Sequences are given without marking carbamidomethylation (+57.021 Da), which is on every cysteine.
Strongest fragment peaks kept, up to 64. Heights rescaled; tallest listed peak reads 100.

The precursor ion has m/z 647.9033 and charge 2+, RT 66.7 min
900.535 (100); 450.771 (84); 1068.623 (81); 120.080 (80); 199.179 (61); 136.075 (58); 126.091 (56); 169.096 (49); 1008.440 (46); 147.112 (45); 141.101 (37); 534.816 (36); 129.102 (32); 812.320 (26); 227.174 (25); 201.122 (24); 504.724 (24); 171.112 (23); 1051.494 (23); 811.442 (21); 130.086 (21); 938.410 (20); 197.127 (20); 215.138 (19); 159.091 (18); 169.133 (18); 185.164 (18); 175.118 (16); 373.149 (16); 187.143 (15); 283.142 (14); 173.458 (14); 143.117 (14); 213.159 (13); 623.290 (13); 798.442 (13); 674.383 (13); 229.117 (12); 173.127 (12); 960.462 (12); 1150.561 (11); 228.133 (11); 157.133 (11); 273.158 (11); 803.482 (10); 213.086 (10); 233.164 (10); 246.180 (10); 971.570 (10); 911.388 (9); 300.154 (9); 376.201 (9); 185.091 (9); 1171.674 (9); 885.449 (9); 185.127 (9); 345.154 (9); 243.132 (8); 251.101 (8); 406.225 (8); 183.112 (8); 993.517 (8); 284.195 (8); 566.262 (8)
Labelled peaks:
y1+ +K 147.112
y7+ 803.482
y8+ +P 900.535
y8++ 450.771
y9+ +A 971.570
y10+ +P 1068.623
y10++ 534.816
b2+ +II 227.174
y1-H2O+ 129.102
y1-NH3+ 130.086
a2+ 199.179
Top candidate: IIPAPSIETLLK
Est. probability: 0.90
Modifications: none
Chemical formula: C61H107N13O17
Mass error: +1.0 ppm
Intensity explained: 35%
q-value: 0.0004
Neutral mass: 1293.792 Da
Residues whose order the peaks leave open: S6-L11

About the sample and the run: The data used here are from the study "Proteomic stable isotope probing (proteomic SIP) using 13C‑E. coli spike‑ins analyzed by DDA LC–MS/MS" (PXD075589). The digesting enzyme was trypsin. Measured on Orbitrap Fusion (HCD).